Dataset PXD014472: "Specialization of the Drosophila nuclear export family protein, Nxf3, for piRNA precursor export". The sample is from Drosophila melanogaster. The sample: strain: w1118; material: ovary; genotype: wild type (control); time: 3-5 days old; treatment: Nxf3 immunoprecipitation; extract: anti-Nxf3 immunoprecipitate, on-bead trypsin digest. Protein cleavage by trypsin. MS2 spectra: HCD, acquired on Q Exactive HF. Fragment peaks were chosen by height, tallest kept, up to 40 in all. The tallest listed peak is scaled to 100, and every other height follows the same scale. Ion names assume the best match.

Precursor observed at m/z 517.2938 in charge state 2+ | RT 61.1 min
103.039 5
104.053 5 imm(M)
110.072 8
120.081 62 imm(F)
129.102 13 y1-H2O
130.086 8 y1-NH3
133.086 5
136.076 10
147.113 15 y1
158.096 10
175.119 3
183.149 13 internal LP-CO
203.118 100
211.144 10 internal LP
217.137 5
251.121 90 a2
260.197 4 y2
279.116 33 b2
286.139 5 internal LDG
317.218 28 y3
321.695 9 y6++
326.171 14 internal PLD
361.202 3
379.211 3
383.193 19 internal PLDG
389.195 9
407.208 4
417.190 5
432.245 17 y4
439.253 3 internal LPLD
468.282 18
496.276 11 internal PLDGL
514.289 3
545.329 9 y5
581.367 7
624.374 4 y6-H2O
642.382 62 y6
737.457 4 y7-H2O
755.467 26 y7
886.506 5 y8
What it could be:
* FMLPLDGLK - very strong
Mods: none; Calculated monoisotopic mass: 1032.5678 Da; Error: +5.1 ppm; Bonds covered: 8 of 8; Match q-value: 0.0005; Precursor neutral mass: 1032.573 Da